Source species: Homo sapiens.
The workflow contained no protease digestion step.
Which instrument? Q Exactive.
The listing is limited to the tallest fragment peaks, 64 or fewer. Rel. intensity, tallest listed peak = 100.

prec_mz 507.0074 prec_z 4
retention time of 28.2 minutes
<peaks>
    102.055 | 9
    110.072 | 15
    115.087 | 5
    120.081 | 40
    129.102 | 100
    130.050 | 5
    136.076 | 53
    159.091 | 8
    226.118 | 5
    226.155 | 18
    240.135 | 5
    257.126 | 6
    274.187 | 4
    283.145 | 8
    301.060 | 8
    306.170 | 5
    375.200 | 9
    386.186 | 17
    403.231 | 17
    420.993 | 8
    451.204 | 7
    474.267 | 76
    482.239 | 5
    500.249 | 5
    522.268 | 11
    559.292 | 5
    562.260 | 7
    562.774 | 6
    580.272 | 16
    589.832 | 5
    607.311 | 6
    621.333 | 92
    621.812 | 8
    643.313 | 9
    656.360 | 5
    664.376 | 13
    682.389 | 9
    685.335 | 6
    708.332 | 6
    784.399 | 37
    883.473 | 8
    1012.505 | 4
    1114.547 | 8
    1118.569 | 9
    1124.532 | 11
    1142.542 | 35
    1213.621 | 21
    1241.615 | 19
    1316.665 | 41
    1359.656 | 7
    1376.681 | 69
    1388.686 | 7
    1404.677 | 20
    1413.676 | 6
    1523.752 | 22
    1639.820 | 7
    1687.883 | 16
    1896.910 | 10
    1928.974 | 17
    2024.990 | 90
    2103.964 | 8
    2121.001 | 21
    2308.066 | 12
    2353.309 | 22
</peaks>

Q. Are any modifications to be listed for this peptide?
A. Yes, the peptide is modified: carbamidomethylation on C3 and carbamidomethylation on C6.

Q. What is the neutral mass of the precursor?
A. Applying (m/z − 1.00728) × 4 yields 2024.000 Da.

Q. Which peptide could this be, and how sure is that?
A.
#1 PKC(+57.02)PKC(+57.02)NKEVYFAERV [firm, 99%]

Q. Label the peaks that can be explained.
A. 102.055: E immonium; 120.081: F immonium; 136.076: Y immonium; 226.155: b2+; 274.187: y2+; 306.170: b5++; 386.186: b3+; 403.231: y3+; 474.267: y4+; 562.774: b9-H2O++; 621.333: y5+; 643.313: y15+++; 784.399: y6+; 883.473: y7+; 1012.505: y8+; 1114.547: a9+; 1124.532: b9-H2O+; 1142.542: b9+; 1213.621: a10+; 1241.615: b10+; 1376.681: a11+; 1404.677: b11+; 1639.820: y13+